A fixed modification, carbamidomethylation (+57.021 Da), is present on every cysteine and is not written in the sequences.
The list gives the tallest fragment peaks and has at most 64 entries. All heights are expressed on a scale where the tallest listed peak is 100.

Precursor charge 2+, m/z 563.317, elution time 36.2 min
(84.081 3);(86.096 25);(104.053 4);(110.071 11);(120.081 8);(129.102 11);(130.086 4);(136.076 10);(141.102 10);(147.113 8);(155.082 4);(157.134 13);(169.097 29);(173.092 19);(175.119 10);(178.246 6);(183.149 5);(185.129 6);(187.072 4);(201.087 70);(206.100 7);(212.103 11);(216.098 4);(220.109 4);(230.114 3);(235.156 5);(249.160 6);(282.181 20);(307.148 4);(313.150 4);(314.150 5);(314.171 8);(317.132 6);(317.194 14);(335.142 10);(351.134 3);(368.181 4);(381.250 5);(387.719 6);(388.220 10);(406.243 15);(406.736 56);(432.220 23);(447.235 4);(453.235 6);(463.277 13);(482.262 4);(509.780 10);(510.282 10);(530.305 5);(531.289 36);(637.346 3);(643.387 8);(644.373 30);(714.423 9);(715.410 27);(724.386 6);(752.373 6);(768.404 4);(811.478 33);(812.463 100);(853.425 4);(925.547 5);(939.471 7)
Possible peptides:
  AELPAIVN(deam)AAR: confident
Mods: deamidation on N8
Formula: C49H84N14O16
Intensity explained: 64%
Bond coverage: 8 of 10
Residues the ladder does not order: A1-E2
Labelled peaks: imm L/I 86.10 | internal PA-CO 141.10 | internal AI-CO 157.13 | internal PA 169.10 | a2+ 173.09 | y1+ 175.12 | internal AI 185.13 | internal N(deam)A 187.07 | b2+ 201.09 | internal LPA 282.18 | b3+ 314.17 | y3+ 317.19 | internal PAIV 381.25 | y8++ 406.74 | y4+ 432.22 | y9++ 463.28 | b5+ 482.26 | y5+ 531.29 | y6+ 644.37 | y7+ 715.41 | y8+ 812.46 | y9+ 925.55

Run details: The analysed material came from Prevotella intermedia ATCC 25611 = DSM 20706. The sample: strain: ATCC 25611. The digesting enzyme was trypsin. Instrument = Orbitrap Fusion Lumos.